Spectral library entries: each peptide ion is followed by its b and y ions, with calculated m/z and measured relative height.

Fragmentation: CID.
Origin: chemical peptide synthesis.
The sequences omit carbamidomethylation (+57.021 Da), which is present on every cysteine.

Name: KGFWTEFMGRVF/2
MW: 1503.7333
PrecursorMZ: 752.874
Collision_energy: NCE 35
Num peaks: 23
265.155 2 y2
333.192 5 b3
375.184 1 b6++
421.256 4 y3
443.218 1 y7++
478.277 26 y4
514.239 1 b8++
519.271 17 b4
609.318 28 y5
620.800 100 b10++
660.316 3 y10++
670.334 72 b11++
756.386 22 y6
885.429 48 y7
896.430 9 b7
986.476 84 y8
1027.471 13 b8
1084.492 4 b9
1172.556 43 y9
1240.593 2 b10
1319.624 16 y10
1339.662 1 b11
1376.646 49 y11

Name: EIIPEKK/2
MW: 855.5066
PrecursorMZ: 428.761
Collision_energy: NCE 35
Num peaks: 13
147.113 39 y1
243.134 32 b2
251.155 16 y4++
275.208 9 y2
307.697 9 y5++
364.239 17 y6++
404.250 4 y3
453.271 2 b4
501.303 10 y4
582.313 8 b5
614.387 100 y5
710.408 52 b6
727.471 43 y6

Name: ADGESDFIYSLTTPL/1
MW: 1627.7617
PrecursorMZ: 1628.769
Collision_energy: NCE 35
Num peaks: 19
544.334 1 y5
575.194 1 b6
631.366 1 y6
722.263 3 b7
794.429 6 y7
835.347 8 b8
907.513 1 y8
998.410 19 b9
1054.582 1 y9
1085.442 9 b10
1169.609 1 y10
1198.526 44 b11
1256.641 1 y11
1299.574 21 b12
1385.683 1 y12
1400.622 100 b13
1442.705 2 y13
1497.674 2 b14
1557.732 1 y14

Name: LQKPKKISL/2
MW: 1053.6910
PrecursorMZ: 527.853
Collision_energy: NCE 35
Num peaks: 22
219.134 9 y2
234.152 1 b4++
242.150 34 b2
298.200 1 b5++
332.218 2 y3
343.234 1 y6++
362.247 1 b6++
370.245 4 b3
407.281 33 y7++
418.789 22 b7++
460.313 10 y4
462.305 100 b8++
467.298 11 b4
471.311 61 y8++
588.408 2 y5
595.393 7 b5
685.461 92 y6
723.488 10 b6
813.556 53 y7
836.572 18 b7
923.604 12 b8
941.614 2 y8

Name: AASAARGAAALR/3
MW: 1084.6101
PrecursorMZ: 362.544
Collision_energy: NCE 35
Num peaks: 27
143.081 7 b2
144.605 1 y2++
175.119 1 y1
180.124 1 y3++
230.114 1 b3
264.648 1 b6++
279.672 1 y6++
288.203 1 y2
301.151 1 b4
328.677 1 b8++
357.722 1 y7++
359.240 1 y3
372.188 1 b5
393.241 20 y8++
399.714 1 b10++
428.759 8 y9++
430.277 4 y4
456.257 1 b11++
472.275 100 y10++
501.314 1 y5
507.794 5 y11++
528.289 1 b6
558.336 1 y6
585.310 1 b7
656.347 1 b8
714.437 1 y7
727.385 1 b9

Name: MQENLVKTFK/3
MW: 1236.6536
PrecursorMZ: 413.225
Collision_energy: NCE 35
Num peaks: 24
147.113 2 y1
198.118 1 y3++
260.106 15 b2
262.166 2 y4++
294.181 2 y2
311.700 2 y5++
368.242 3 y6++
389.149 2 b3
395.229 12 y3
425.263 7 y7++
472.747 2 b8++
489.785 80 y8++
503.192 4 b4
523.324 15 y4
546.281 60 b9++
553.814 100 y9++
616.276 7 b5
622.392 6 y5
715.344 2 b6
735.476 2 y6
843.439 1 b7
849.519 2 y7
944.487 1 b8
978.562 1 y8

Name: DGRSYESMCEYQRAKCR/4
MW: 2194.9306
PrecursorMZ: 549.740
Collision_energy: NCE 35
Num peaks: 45
155.086 1 y3+++
165.082 1 b3++
168.078 1 y2++
173.056 1 b2
175.119 1 y1
178.765 1 y4+++
230.799 1 y5+++
232.126 1 y3++
267.644 2 y4++
273.485 1 y6+++
290.130 1 b5++
329.157 1 b3
335.150 1 y2
345.695 3 y5++
354.651 3 b6++
398.167 5 b7++
409.724 4 y6++
416.189 5 b4
463.245 1 y3
463.687 3 b8++
491.256 10 y7++
534.282 9 y4
554.893 1 b13+++
555.777 10 y8++
579.252 6 b5
594.257 2 y13+++
621.270 1 b15+++
623.268 1 y14+++
635.793 100 y9++
674.614 1 b16+++
690.383 1 y5
694.309 1 y16+++
701.313 24 y10++
708.295 11 b6
744.829 29 y11++
795.327 14 b7
809.350 4 y12++
818.441 1 y6
926.367 5 b8
931.401 1 b15++
934.398 1 y14++
981.505 1 y7
1040.959 1 y16++
1086.398 1 b9
1215.441 1 b10